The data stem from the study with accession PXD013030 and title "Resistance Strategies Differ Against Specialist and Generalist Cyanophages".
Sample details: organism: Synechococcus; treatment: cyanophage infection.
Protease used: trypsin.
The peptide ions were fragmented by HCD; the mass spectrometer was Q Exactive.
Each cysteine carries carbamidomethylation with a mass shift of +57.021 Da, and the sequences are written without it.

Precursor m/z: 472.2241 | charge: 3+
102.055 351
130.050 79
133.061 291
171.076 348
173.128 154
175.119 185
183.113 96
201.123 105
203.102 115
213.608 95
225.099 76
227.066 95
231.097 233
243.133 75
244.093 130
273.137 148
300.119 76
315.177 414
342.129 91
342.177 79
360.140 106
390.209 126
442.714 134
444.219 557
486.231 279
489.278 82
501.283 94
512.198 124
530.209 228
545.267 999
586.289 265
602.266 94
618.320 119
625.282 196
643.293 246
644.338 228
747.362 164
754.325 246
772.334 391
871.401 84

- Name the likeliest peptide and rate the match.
  DQSISHEEVTNR
Match confidence: 0.99

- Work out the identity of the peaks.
  102.055 → immonium E
175.119 → y1
227.066 → b2-NH3
244.093 → b2
390.209 → y3
442.714 → y7++
486.231 → y8++
489.278 → y4
586.289 → y10++
618.320 → y5
747.362 → y6

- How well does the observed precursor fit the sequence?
  Expected m/z 472.2234; deviation +1.4 ppm.

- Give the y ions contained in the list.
  y1, y3, y4, y5, y6, y7, y8 and y10.

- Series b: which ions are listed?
  b2.